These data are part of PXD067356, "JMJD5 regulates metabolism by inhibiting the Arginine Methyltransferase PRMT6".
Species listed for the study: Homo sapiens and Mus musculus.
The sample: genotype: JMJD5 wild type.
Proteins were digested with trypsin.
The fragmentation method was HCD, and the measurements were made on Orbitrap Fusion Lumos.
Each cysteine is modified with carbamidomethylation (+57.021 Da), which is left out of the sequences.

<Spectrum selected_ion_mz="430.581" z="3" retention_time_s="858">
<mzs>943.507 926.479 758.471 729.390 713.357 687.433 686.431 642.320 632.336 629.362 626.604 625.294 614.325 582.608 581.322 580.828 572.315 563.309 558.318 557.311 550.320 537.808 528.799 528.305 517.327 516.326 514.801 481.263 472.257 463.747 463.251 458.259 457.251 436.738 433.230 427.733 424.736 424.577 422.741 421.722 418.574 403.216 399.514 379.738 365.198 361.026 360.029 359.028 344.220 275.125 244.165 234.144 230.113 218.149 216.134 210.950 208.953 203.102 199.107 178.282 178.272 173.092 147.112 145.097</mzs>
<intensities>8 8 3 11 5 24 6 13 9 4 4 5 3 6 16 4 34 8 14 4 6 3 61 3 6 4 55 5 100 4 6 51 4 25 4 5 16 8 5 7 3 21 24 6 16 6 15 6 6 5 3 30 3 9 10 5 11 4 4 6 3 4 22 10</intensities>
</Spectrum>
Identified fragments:
ion	m/z
y1 +K	147.112
y2 +S	234.144
b8^2+	436.738
b9 +A	943.507
b9^2+	472.257
b10^2+ +I	528.799
b11^2+ +S	572.315
y2-H2O	216.134
b4-NH3	481.263
b8-H2O^2+	427.733
b9-NH3	926.479
b9-H2O^2+	463.251
b9-NH3^2+	463.747
b11-H2O^2+	563.309
prec-H2O^3+	424.577
Shortlist: {"RNRAISSSAISK": "90%"}
PTMs: none
Share of listed intensity explained: 42%
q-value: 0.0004
Neutral mass: 1288.721 Da